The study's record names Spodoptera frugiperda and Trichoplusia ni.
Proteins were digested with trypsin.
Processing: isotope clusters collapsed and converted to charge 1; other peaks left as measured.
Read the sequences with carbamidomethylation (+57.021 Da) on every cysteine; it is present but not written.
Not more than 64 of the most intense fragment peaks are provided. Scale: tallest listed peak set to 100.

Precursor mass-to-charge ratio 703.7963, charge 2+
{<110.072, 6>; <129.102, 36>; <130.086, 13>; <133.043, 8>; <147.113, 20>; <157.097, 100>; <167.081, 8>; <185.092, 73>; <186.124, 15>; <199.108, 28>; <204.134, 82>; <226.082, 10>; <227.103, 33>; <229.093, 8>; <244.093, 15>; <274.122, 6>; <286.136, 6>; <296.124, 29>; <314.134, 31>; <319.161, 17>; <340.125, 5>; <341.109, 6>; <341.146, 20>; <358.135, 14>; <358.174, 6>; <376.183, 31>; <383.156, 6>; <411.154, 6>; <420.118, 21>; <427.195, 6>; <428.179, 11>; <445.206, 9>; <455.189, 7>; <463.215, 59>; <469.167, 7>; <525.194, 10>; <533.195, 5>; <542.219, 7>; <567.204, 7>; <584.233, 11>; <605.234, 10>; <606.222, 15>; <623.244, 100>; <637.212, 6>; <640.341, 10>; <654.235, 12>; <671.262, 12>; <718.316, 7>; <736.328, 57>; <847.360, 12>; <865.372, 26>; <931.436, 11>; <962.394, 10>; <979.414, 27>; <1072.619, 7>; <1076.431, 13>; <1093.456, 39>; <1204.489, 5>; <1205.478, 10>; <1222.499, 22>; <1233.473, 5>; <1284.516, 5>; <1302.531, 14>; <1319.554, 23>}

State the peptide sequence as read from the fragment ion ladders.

The precursor at m/z 703.7963 with charge 2+ has a neutral mass of 1405.578 Da.

y series, C-terminal end first, starting from the mass of water plus a proton (19.018):
y1 147.113: +128.095 = K
y2 204.134: +57.021 = G
y3 319.161: +115.027 = a gap consistent with D
y4 376.183: +57.022 = G
y5 463.215: +87.032 = S
y6 623.244: +160.029 = C(+57.02)
y7 736.328: +113.084 = L/I
y8 865.372: +129.044 = E
y9 979.414: +114.042 = N
y10 1093.456: +114.042 = N
y11 1222.499: +129.043 = E
y12 1319.554: +97.055 = P
From the last y ion to the intact peptide (MH+): 87.03 = S

b ladder, starting at 1.007 for a proton, read from the N-terminus:
b2 185.092: +184.085 = a gap that could be P + S
b3 314.134: +129.042 = E
b4 428.179: +114.045 = N
b5 542.219: +114.040 = N
b6 671.262: +129.043 = E

That gives SPENNELCSG<115.027>GK; these steps do not settle the rest. L is written for L/I.

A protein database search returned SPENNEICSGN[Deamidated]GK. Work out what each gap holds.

115.027 Da is N[Deamidated], whose residues add up to 115.027.
The peptide's calculated mass is 1405.578 Da.

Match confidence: 99%
Annotated peaks:
y1-H2O 129.102
y1-NH3 130.086
imm(C(cam)) 133.043
y1 147.113
a2 157.097
b2-H2O 167.081
b2 185.092
y2-H2O 186.124
int PE-CO 199.108
y2 204.134
int EN-H2O 226.082
int PE 227.103
int NN 229.093
int EN 244.093
int IC 274.122
a3 286.136
b3-H2O 296.124
b3 314.134
y3 319.161
int ENN-H2O 340.125
int PEN 341.146
int ENN 358.135
y4-H2O 358.174
y4 376.183
b4-NH3 411.154
int CSGN[Deamidated] 420.118
b4 428.179
y5-H2O 445.206
int PENN 455.189
y5 463.215
b5-NH3 525.194
b5 542.219
int PENNE 584.233
y6-H2O 605.234
y6-NH3 606.222
y6 623.244
b6-NH3 654.235
b6 671.262
y7-H2O 718.316
y7 736.328
y8-H2O 847.360
y8 865.372
y9-NH3 962.394
y9 979.414
y10-NH3 1076.431
y10 1093.456
y11-H2O 1204.489
y11-NH3 1205.478
y11 1222.499
y12-NH3 1302.531
y12 1319.554